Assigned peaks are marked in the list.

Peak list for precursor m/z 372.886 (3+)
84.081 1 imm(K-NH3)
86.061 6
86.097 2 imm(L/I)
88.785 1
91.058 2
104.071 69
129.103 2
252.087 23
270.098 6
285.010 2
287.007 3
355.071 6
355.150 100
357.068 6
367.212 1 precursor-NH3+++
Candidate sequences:
#1 QELKDKSRL - 0.40
Neutral mass: 1115.636 Da

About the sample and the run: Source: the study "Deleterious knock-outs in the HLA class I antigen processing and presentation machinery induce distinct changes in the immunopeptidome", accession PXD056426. Organism of origin: Homo sapiens. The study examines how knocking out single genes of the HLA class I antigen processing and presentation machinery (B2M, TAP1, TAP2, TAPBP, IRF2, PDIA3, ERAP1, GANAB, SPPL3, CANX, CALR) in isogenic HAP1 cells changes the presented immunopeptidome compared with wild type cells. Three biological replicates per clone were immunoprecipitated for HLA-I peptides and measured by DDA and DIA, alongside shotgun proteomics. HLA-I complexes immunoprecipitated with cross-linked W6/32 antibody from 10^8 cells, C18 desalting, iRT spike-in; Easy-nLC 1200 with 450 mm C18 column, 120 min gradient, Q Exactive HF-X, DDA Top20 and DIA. Undigested sample; no protease applied. Peptides were fragmented with HCD.